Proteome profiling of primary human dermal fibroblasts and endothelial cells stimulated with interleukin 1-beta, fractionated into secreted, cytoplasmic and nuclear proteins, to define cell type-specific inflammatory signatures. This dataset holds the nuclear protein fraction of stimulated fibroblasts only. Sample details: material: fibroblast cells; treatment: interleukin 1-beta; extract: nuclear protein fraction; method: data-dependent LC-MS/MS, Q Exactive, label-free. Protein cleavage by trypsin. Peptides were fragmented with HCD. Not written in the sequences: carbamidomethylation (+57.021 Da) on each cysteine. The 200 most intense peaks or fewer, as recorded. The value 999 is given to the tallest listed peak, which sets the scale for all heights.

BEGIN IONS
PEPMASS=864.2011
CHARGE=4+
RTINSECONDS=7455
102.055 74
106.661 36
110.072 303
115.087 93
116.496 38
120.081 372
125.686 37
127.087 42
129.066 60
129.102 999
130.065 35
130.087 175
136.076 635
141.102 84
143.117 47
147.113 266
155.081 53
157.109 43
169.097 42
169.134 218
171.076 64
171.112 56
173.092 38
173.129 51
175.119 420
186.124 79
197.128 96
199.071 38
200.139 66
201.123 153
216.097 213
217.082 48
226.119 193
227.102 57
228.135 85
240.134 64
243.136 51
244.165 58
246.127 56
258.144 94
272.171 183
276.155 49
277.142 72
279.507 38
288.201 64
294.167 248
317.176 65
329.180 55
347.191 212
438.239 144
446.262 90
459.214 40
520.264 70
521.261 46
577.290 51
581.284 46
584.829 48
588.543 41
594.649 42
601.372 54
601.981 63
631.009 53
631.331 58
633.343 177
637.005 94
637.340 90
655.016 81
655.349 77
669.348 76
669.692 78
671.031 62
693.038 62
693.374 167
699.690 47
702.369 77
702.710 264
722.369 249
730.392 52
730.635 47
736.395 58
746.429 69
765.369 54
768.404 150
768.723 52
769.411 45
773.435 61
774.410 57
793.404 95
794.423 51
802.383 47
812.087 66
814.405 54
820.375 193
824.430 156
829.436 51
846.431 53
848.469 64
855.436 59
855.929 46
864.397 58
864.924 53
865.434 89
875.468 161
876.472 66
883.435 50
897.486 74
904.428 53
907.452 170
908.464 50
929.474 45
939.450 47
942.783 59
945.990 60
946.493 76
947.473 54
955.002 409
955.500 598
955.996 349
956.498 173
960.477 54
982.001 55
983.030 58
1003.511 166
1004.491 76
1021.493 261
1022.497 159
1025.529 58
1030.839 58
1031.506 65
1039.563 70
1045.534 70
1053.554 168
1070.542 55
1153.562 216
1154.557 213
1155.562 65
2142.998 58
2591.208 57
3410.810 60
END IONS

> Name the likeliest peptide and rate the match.
HRPELIEYDKLRKDDPVTNLNNAFEVAEK - 99%

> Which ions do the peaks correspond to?
147.113: y1
276.155: y2
347.191: y3
446.262: y4
722.369: y6
793.404: y7
907.452: y8
1021.493: y9
294.167: b2
520.264: b4
633.343: b5
317.176: b5(2+)
746.429: b6
875.468: b7
438.239: b7(2+)
1153.562: b9
577.290: b9(2+)
897.486: b14(2+)
955.002: b15(2+)
637.005: b15(3+)
1003.511: b16(2+)
669.348: b16(3+)
702.369: b17(3+)
129.102: y1-18
130.087: y1-17
258.144: y2-18
329.180: y3-18
277.142: b2-17
945.990: b15-18(2+)
946.493: b15-17(2+)
143.117: internal VA-28
169.134: internal PV-28
171.112: internal VA
173.129: internal VT-28
197.128: internal PV
200.139: internal NL-28
201.123: internal VT
216.097: internal TN
227.102: internal PE
228.135: internal NL
243.136: internal EL
102.055: imm E
110.072: imm H
120.081: imm F
136.076: imm Y
637.340: b15(3+)+i
876.472: b7+i
955.500: b15(2+)+i
955.996: b15(2+)+2i
956.498: b15(2+)+3i
1022.497: y9+i
1154.557: b9+i
1155.562: b9+2i